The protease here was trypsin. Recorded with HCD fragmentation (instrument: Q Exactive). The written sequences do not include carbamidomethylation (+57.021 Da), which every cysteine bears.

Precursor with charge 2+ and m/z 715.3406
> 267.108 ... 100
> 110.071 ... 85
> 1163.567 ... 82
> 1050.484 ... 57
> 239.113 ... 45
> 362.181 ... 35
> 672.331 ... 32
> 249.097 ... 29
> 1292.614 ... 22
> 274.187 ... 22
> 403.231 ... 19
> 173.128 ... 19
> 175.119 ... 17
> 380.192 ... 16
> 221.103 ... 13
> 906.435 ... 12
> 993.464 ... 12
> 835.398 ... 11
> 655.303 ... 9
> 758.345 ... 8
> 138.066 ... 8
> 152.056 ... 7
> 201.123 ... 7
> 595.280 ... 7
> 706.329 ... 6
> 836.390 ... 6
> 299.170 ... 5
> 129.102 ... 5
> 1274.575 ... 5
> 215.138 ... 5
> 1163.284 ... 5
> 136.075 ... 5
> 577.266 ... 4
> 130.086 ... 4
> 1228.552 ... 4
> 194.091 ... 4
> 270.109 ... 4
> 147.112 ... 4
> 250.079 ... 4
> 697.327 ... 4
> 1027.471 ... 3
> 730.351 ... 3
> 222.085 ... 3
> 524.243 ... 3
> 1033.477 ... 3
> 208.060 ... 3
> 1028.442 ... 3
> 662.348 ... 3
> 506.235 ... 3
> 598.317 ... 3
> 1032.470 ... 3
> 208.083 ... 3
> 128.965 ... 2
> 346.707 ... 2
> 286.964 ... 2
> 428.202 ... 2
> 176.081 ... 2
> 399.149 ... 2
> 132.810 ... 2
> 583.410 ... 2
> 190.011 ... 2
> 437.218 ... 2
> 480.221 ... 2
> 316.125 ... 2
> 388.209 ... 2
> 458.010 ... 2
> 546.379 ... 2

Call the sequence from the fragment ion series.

The uncharged mass of the precursor at m/z 715.3406 (2+) is 1428.667 Da.

y series | from C-terminus | start H2O + H+ (19.018):
y1 175.119: +156.101 = R
y2 274.187: +99.068 = V
y3 403.231: +129.044 = E
y ion 672.331: +269.100 = an unread stretch
y ion 835.398: +163.067 = Y
y ion 906.435: +71.037 = A
y ion 993.464: +87.029 = S
y ion 1050.484: +57.020 = G
y ion 1163.567: +113.083 = L/I
y ion 1292.614: +129.047 = E
Last y -> MH+ (whole peptide): 137.06 = H

b series, N-terminal residue first, counted from a proton (1.007):
b2 267.108: +266.101 = maybe E + H; order not shown
b3 380.192: +113.084 = L/I
b4 437.218: +57.026 = G
b5 524.243: +87.025 = S
b6 595.280: +71.037 = A
b7 758.345: +163.065 = Y

Reading, N- to C-terminus: HELGSAY[gap 269.100]EVR (unresolved stretches are given as masses). L stands for leucine or isoleucine, which have the same mass.

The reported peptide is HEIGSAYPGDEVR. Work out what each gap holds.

Gap 269.100 -> PGD (269.101)
Its calculated mass is 1428.663 Da, and the precursor gives 1428.667.

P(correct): 0.99
Identified fragments: 110.071 -> Imm-H, 136.075 -> Imm-Y, 175.119 -> y1, 239.113 -> a2, 249.097 -> b2-H2O, 267.108 -> b2, 270.109 -> PGD internal, 274.187 -> y2, 362.181 -> b3-H2O, 380.192 -> b3, 399.149 -> PGDE internal, 403.231 -> y3, 428.202 -> b8 2+, 437.218 -> b4, 506.235 -> b5-H2O, 524.243 -> b5, 577.266 -> b6-H2O, 595.280 -> b6, 655.303 -> y6-NH3, 672.331 -> y6, 706.329 -> precursor-H2O 2+, 730.351 -> a7, 758.345 -> b7, 835.398 -> y7, 906.435 -> y8, 993.464 -> y9, 1032.470 -> y10-H2O, 1033.477 -> y10-H2O isotope, 1050.484 -> y10, 1163.567 -> y11, 1292.614 -> y12